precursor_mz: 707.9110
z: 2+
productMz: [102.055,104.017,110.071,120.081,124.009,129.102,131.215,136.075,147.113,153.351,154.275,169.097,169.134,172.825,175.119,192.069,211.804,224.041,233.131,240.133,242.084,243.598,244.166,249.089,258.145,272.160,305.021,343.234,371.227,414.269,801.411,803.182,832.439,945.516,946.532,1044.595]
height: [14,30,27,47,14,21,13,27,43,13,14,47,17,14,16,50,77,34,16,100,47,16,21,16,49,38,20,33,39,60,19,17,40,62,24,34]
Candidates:
1. VSALVLESTTPGLK | 90%
Mods: none
Monoisotopic mass: 1413.8079 Da
Intensity explained: 50%
Bond coverage: 6 of 13
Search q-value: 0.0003
Protein: Putative 2-succinyl-6-hydroxy-2,4-cyclohexadiene-1-carboxylate synthase (menH, P23974)
Position in protein: 116-129
Interpreted peaks: [(102.055, "Imm-E"), (129.102, "y1-H2O"), (147.113, "y1"), (169.097, "b2-H2O"), (240.133, "b3-H2O"), (258.145, "b3"), (272.160, "int(SAL)"), (343.234, "a4"), (371.227, "b4"), (414.269, "y4"), (832.439, "y8"), (945.516, "y9"), (1044.595, "y10")]

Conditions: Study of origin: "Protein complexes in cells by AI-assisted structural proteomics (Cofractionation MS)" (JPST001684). Sample organism: Bacillus subtilis subsp. subtilis str. 168. Conditions of this sample: strain: 168. The proteins had been digested by trypsin. The mass spectrometer used for acquisition was Q Exactive.